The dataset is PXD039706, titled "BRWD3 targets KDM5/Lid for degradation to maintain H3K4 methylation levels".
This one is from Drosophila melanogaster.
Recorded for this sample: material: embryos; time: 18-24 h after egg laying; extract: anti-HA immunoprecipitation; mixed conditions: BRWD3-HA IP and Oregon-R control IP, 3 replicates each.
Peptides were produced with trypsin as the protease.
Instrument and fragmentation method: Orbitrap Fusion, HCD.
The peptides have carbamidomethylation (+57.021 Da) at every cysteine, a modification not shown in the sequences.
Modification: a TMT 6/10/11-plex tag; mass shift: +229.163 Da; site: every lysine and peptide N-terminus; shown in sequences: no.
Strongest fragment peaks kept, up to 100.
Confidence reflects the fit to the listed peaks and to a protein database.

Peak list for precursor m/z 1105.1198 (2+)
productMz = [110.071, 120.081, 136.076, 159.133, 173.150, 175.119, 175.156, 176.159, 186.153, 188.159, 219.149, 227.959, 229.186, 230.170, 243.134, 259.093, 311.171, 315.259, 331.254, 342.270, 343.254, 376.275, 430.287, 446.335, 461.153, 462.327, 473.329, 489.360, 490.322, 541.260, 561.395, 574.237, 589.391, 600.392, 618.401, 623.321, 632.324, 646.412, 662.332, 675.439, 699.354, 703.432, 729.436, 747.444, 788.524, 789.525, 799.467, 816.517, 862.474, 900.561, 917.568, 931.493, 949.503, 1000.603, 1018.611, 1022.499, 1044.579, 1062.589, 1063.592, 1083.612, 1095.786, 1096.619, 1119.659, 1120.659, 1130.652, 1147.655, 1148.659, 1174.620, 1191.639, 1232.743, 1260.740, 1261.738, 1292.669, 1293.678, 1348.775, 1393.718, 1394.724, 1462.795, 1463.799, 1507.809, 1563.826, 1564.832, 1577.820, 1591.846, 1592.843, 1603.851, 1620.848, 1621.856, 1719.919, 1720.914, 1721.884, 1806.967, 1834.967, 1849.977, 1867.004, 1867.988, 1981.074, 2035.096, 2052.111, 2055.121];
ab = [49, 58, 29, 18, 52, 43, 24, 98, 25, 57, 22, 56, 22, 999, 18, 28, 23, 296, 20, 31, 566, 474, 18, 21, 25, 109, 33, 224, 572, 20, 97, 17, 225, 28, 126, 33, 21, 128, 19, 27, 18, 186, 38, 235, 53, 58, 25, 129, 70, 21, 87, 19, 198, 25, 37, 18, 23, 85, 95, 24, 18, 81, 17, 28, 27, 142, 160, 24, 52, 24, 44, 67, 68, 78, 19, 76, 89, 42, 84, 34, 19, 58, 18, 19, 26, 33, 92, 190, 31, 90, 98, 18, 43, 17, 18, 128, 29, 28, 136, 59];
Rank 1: IFVGGLTTEISDEEIK
Est. probability: 99%
Modifications: only the fixed ones
Calculated mass: 2208.2295 Da
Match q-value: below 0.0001
Protein's organism: Drosophila melanogaster
Order not fixed by the main ion series: none
Peak identities: {"intact tag": 230.170, "b2": 490.322, "b1": 343.254, "y1": 376.275, "a1": 315.259, "y4": 747.444, "b3": 589.391, "y2": 489.360, "y6": 949.503, "b5": 703.432, "b9 iso1": 1148.659, "b9": 1147.655, "b6": 816.517, "b4": 646.412, "y3": 618.401, "a2": 462.327, "a3": 561.395, "y7 iso1": 1063.592, "y13": 1620.848, "y10 iso1": 1394.724, "b7": 917.568, "y7": 1062.589, "y9 iso1": 1293.678, "y10": 1393.718, "y5": 862.474, "y9": 1292.669, "b10 iso1": 1261.738, "imm F": 120.081, "a6": 788.524, "y8": 1191.639, "b10": 1260.740, "b12": 1462.795, "y4-H2O": 729.436, "b8": 1018.611, "y14": 1719.919, "internal-EE": 259.093, "y3-H2O": 600.392, "a5": 675.439, "b13 iso1": 1592.843, "internal-SDEE": 461.153, "b8-H2O": 1000.603, "a10": 1232.743, "y7-H2O": 1044.579, "y12": 1563.826, "b13": 1591.846, "y6-H2O": 931.493, "y15": 1867.004, "internal-EI": 243.134, "a9": 1119.659, "y15-NH3": 1849.977}